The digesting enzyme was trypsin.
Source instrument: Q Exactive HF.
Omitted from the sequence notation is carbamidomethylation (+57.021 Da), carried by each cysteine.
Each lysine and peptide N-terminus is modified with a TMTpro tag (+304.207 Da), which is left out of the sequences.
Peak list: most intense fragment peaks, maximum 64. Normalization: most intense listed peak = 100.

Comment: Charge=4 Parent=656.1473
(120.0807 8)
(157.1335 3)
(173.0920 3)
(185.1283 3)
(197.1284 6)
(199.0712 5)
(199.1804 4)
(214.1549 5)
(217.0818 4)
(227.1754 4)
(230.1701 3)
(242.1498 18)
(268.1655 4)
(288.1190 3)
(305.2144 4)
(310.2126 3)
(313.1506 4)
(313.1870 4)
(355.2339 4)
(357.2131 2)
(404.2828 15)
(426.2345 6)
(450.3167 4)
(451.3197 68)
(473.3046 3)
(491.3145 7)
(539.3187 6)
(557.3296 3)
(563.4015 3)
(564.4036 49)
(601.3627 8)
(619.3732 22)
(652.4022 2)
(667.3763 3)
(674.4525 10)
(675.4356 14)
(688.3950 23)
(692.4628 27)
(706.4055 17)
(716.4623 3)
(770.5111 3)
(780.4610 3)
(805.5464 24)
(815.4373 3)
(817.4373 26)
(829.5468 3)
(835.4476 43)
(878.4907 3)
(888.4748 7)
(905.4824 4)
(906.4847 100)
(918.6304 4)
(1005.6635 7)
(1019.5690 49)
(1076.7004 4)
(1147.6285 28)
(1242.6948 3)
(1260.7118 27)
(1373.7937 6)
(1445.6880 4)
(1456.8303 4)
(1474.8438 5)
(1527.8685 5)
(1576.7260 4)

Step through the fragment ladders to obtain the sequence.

A neutral mass of 2620.560 Da follows from the precursor at m/z 656.1473 with charge 4+.

y series, C-terminal residue first, counted from water plus a proton (19.018):
y1 451.3197: +432.3019 = K(+304.21)
y2 564.4036: +113.0839 = L/I
y3 692.4628: +128.0592 = Q
y4 805.5464: +113.0836 = L/I
y5 918.6304: +113.0840 = L/I
y6 1005.6635: +87.0331 = S
y7 1076.7004: +71.0369 = A
Gap from the last y ion to MH+: 1544.87 = a stretch that the mass alone does not identify

Reading from the N-terminal end, the b series starts at a proton (1.007):
b1 404.2828: +403.2755 = V with the terminal +304.21
b2 491.3145: +87.0317 = S
b3 619.3732: +128.0587 = Q
b4 706.4055: +87.0323 = S
b5 835.4476: +129.0421 = E
b6 906.4847: +71.0371 = A
b7 1019.5690: +113.0843 = L/I
b8 1147.6285: +128.0595 = Q
b9 1260.7118: +113.0833 = L/I
b10 1373.7937: +113.0819 = L/I
b11 1474.8438: +101.0501 = T

Given the precursor mass, the b ion at 1474.8438 and the y ion at 1076.7004 break bonds that are 71.03 apart: A

VSQSEALQILTAASILQIK matches; calculated mass 2620.566 Da. The masses do not tell L from I, so that choice is not read from the ladders.

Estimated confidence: 99%
Ion assignments:
906.4847 b(6)
451.3197 y(1)
1019.5690 b(7)
564.4036 y(2)
835.4476 b(5)
1147.6285 b(8)
692.4628 y(3)
1260.7118 b(9)
817.4373 b(5)-H2O
805.5464 y(4)
688.3950 b(4)-H2O
619.3732 b(3)
242.1498 int(LQ)
706.4055 b(4)
404.2828 b(1)
675.4356 y(3)-NH3
674.4525 y(3)-H2O
601.3627 b(3)-H2O
1005.6635 y(6)
888.4748 b(6)-H2O
491.3145 b(2)
1373.7937 b(10)
199.0712 int(SE-H2O)
214.1549 int(LQ-CO)
1527.8685 b(12)-H2O
1474.8438 b(11)
227.1754 int(IL)
305.2144 cleaved tag
1456.8303 b(11)-H2O
313.1870 int(ALQ)
918.6304 y(5)
199.1804 int(IL-CO)
355.2339 int(LQI)
217.0818 int(SE)
1076.7004 y(7)
288.1190 int(SEA)
173.0920 int(TA)
157.1335 int(AL-CO)
878.4907 a(6)
185.1283 int(AL)
473.3046 b(2)-H2O
1242.6948 b(9)-H2O
357.2131 int(LTAA)